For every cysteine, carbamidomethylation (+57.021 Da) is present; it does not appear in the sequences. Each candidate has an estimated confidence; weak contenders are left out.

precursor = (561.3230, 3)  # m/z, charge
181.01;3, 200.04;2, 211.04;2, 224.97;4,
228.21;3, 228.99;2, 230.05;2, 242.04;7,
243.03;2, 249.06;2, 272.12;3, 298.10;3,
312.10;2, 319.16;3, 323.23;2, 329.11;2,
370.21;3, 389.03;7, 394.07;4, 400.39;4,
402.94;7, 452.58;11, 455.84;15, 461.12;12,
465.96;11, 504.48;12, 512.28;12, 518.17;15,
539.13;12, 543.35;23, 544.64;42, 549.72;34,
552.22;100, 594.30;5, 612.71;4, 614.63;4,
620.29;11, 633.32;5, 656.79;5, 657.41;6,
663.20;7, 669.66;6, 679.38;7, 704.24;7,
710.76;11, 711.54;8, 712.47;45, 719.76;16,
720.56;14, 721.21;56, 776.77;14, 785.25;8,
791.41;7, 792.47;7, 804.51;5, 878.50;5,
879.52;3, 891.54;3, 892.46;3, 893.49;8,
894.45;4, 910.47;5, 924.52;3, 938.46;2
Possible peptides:
1. LQQSHPLSATQIQVK(+4), probability 98%
Modified residues: a SILAC label on K15; Elemental formula: C73H120[2H]4N22O23; Theoretical neutral mass: 1680.9461 Da; Precursor mass error: +0.7 ppm; Explained intensity: 22%; Cleavages seen: 5 of 14
Ion assignments: b2 (242.04) | b3 (370.21) | b7(2+) (402.94) | y10(2+) (544.64) | b5 (594.30) | y13(2+) (721.21) | y7 (791.41) | b7 (804.51) | y8 (878.50) | y8 13C (879.52) | b8 (891.54)

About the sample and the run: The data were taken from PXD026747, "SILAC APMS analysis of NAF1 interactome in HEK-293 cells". Sample: Homo sapiens. Experimental condition: strain: Flp-In T-REx 293; material: cells; time: 3 h induction. Protein cleavage by trypsin. Spectra from LTQ Orbitrap Elite. MS2 resolution: low (0.5 m/z tolerance).